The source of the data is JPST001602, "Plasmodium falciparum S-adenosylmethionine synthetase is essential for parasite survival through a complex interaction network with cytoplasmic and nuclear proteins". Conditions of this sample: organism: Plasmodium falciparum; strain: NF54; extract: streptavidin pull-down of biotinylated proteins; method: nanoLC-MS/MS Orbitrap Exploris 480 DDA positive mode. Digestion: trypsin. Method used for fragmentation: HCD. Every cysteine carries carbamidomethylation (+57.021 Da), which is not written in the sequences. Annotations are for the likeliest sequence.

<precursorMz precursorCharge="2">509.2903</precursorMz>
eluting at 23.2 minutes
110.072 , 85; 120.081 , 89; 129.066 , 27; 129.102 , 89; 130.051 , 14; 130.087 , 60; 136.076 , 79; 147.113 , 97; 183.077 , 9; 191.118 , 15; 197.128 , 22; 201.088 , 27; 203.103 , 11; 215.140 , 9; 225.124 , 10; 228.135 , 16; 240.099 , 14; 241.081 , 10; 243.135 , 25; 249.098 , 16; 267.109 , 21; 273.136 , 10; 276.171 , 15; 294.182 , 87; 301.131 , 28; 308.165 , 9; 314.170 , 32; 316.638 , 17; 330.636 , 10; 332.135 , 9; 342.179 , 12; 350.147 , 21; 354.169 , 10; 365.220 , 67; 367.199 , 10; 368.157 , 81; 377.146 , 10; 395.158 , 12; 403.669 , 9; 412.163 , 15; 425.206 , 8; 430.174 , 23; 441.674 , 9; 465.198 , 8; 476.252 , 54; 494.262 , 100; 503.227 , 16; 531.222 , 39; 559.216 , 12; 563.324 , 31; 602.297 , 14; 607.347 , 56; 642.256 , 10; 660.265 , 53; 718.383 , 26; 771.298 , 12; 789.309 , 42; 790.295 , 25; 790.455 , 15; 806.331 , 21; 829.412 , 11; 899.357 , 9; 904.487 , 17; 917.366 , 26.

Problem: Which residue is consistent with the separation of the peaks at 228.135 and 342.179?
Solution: For a gap of 114.044, the match is asparagine (N), with residue mass 114.043.

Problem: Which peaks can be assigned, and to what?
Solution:
- y(1)+ +K, 147.113
- y(3)+ +GY, 367.199
- y(5)+ +PV, 563.324
- y(7)+ +NL, 790.455
- y(8)+ +N, 904.487
- b(2)+ +IN, 228.135
- b(3)+ +N, 342.179
- y(1)-H2O+, 129.102
- y(1)-NH3+, 130.087
- y(4)-NH3++, 225.124
- immonium Y, 136.076

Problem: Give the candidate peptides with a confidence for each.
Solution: INNLPVGYK
Probability correct: 99%
Other candidates: n/a
Probable co-eluting peptide: TEHYEEQIEAFK/3 at m/z 508.57, with y(2)+ 294.182, y(3)+ 365.220, b(3)+ 368.157, y(4)+ 494.262, b(4)+ 531.222, y(5)+ 607.347, b(5)+ 660.265, b(6)+ 789.309, b(7)+ 917.366